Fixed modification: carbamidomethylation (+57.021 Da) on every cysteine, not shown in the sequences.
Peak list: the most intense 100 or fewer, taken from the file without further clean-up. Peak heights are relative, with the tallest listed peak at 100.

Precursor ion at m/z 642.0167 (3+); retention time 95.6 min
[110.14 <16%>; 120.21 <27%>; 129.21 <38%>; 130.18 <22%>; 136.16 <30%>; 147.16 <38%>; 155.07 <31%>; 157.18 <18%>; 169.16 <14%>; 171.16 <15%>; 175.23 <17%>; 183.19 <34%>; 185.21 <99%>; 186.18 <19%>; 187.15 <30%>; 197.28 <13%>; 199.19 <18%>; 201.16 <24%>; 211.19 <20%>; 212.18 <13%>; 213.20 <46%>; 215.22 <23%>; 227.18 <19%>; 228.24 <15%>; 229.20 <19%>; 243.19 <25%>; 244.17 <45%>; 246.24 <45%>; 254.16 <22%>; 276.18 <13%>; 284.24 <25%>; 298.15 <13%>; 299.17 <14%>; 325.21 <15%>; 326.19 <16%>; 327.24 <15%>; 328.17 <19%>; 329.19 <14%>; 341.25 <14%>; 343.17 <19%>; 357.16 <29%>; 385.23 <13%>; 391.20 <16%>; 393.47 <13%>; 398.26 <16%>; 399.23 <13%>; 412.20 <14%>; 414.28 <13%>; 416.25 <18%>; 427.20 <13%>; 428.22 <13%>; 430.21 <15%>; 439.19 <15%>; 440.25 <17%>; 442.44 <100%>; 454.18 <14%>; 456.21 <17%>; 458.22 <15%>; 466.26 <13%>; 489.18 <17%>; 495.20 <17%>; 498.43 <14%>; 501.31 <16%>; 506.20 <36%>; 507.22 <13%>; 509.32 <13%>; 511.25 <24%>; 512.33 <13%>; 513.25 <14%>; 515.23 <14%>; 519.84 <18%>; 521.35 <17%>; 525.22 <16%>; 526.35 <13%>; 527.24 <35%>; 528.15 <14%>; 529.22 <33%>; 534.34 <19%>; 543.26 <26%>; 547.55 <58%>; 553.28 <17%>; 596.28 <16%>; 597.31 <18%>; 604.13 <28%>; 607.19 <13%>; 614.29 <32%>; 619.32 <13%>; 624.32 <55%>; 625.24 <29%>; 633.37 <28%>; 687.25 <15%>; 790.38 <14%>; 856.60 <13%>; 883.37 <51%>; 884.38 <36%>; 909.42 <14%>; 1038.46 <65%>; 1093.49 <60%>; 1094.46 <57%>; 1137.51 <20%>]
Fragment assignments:
immonium H: 110.14
y1: 175.23
a2: 185.21
b2: 213.20
b3: 328.17
y7^2+: 442.44
b4: 456.21
b9^2+: 521.35
y4: 534.34
y9^2+: 547.55
y14^2+: 856.60
y7: 883.37
y7 M+1: 884.38
y9: 1093.49
Leading candidate: VLDQFDIPLPHDLFVR
Estimated confidence: almost certain, 99%
Mods: none
Calculated monoisotopic mass: 1923.0254 Da
Matched intensity: 24%
Bond coverage: 7 of 15
Precursor neutral mass: 1923.028 Da

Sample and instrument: The origin of the sample is Salmonella phage SPN3US. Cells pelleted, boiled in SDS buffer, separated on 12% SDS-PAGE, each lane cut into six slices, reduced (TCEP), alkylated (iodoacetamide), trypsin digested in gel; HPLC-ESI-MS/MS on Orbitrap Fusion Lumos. Conditions of this sample: material: cells; medium: M9CA medium with glucose. Protein cleavage by trypsin. The spectra were recorded on Orbitrap Fusion Lumos. Fragment m/z values are accurate only to about 0.5.